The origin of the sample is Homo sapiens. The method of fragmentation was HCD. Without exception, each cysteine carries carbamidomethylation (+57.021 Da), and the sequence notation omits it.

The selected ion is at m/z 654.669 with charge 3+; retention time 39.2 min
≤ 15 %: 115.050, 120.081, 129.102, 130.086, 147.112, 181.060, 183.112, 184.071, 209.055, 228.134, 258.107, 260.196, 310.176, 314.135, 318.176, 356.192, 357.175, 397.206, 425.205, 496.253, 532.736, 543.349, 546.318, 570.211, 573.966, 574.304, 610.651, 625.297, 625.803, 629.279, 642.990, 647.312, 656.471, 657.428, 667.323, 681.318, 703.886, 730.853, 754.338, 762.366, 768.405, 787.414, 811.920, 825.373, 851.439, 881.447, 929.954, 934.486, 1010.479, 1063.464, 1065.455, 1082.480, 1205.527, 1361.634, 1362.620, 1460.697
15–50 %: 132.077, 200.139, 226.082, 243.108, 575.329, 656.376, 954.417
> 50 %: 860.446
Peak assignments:
129.102  y1-H2O
130.086  y1-NH3
147.112  y1
226.082  b2-NH3
243.108  b2
260.196  y2
314.135  internal PSE
546.318  y9 2+
573.966  y15 3+
574.304  y15 3+ iso1
629.279  internal PSEVTD
657.428  y6
703.886  y12 2+
768.405  y13 2+
811.920  y14 2+
851.439  y15-H2O 2+
860.446  y15 2+
Call: NQPSEVTDRYDLGQVIK
P(correct): 99%
Molecular formula: C84H136N24O30
Matched intensity: 39%
Bonds covered: 8 of 16
Source protein: CaM kinase-like vesicle-associated protein (CAMKV, Q8NCB2)
Order taken from the database: N1-Q2, V6-D8, R9-D11, L12-V15